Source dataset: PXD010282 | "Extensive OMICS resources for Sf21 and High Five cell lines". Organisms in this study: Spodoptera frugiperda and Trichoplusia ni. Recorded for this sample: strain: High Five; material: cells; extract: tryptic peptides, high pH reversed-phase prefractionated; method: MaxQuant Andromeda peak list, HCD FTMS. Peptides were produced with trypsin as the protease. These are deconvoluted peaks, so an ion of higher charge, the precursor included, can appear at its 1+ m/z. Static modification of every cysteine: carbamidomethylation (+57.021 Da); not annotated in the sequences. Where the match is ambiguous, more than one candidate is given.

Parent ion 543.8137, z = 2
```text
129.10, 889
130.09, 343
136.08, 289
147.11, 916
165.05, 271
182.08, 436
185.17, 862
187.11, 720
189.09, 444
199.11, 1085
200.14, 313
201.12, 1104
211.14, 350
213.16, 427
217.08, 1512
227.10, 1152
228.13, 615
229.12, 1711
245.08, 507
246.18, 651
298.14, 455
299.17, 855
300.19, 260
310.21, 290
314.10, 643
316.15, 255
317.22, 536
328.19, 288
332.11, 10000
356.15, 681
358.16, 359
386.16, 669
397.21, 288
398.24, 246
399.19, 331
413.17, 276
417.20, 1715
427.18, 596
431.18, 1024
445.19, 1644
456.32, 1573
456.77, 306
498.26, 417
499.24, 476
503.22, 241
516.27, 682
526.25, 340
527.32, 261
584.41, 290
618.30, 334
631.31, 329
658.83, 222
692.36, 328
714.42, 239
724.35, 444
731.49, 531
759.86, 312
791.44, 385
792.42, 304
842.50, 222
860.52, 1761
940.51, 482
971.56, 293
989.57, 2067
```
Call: PEEFKPLVK (0.99)
Modifications: none | Chemical formula: C52H83N11O14 | Mass error: +0.7 ppm | Explained intensity: 28% | Source protein: Nucleolar protein 9 (LOC113494430, A0A7E5VJV3) | Neutral mass: 1085.613 Da | Cleavage: one end was not made by the enzyme
What each peak is:
- y1, 147.11
- y2, 246.18
- y4, 456.32
- y5, 584.41
- y6, 731.49
- y7, 860.52
- y8, 989.57
- b2, 227.10
- b3, 356.15
- b4, 503.22
- b5, 631.31
- b8, 940.51
- y1-H2O, 129.10
- y1-NH3, 130.09
- y8-H2O, 971.56
- a2, 199.11
- int(PLV), 310.21